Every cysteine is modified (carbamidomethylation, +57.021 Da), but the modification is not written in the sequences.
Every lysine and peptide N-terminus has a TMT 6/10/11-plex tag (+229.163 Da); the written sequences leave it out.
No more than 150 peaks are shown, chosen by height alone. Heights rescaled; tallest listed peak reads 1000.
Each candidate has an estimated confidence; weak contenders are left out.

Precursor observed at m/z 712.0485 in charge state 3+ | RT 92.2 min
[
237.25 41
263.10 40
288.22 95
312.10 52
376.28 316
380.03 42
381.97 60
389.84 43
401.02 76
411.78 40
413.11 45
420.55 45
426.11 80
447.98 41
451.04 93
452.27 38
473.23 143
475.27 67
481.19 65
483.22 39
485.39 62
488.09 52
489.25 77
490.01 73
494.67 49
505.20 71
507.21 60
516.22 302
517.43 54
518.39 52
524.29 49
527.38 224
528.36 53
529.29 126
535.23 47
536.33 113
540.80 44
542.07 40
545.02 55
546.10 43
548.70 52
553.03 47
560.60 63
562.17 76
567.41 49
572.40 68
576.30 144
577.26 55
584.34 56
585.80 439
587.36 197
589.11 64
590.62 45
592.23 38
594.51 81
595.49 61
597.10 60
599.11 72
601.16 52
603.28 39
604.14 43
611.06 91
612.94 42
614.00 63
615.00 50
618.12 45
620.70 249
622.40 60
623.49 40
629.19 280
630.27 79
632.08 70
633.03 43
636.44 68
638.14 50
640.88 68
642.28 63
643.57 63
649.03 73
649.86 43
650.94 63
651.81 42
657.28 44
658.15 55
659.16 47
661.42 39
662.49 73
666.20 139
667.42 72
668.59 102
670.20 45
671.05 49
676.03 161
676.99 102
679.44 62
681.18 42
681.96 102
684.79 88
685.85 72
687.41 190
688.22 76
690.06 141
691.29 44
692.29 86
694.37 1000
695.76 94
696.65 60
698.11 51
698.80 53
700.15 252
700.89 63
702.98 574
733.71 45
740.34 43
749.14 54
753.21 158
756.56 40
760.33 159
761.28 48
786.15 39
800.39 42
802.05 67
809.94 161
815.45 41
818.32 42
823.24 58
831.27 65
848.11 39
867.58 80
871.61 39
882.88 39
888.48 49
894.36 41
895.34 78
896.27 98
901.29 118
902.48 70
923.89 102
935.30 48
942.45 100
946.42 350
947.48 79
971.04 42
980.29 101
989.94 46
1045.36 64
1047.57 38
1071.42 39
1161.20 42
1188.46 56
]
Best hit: TGSTPEVSTVDAMLDLIR, probability 0.90
Modified residues: only the fixed ones
Formula: C88[13C]4H157N22[15N]O32S
Theoretical neutral mass: 2133.1190 Da
Mass error: +2.2 ppm
Bond coverage: 9 of 17
Protein match: Excitatory amino acid transporter 3 (SLC1A1, P43005)
Residues: 130-147
Explained peaks: 288.22: y2; 475.27: b3; 516.22: y4; 536.33: b9-H2O++; 576.30: b4; 577.26: b4 13C; 585.80: b10-H2O++; 629.19: y5; 630.27: y5 13C; 753.21: b13++; 760.33: y6; 761.28: y6 13C; 809.94: b14++; 901.29: b7; 923.89: b16++; 946.42: y8; 947.48: y8 13C; 980.29: b17++; 1188.46: b10

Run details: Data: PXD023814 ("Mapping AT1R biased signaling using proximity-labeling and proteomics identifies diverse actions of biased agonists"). The sample was obtained from Homo sapiens. Recorded for this sample: material: cells (streptavidin-enriched proximity-labeled proteins); genotype: doxycycline-inducible AT1R-APEX overexpression; extract: biotin-streptavidin enrichment; method: TMT multiplexed labeling, Orbitrap. The peptides result from digestion with trypsin. Acquired with CID fragmentation. Fragment masses are of low resolution, good to about 0.5 m/z.